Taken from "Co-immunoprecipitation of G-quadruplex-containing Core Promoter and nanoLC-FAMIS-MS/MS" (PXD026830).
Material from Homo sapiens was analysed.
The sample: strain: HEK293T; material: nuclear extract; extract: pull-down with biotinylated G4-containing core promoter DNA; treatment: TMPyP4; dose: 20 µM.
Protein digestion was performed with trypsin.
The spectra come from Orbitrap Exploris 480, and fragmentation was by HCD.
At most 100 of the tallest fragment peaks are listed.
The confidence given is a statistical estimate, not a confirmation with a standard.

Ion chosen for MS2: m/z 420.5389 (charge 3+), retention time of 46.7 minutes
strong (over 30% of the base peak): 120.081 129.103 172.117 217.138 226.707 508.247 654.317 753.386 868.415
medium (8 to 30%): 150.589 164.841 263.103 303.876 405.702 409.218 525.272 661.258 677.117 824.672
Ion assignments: 525.272 [y4], 654.317 [y5 +E], 753.386 [y6 +V], 868.415 [y7 +D], 508.247 [y8(2+) +F], 129.103 [y1-H2O], 217.138 [a2], 263.103 [FD internal], 120.081 [Imm-F]
Hits:
1) MIFDVESM[Dioxidation]KK	0.90
Modifications: dioxidation on M8 | Molecular formula: C54H90N12O18S2 | Monoisotopic mass: 1258.5937 Da | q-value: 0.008 | Source protein: Poly [ADP-ribose] polymerase 1 (PARP1, P09874) | Protein's organism: Homo sapiens | Precursor neutral mass: 1258.595 Da | Order not shown by the fragments: M1-I2, S7-K10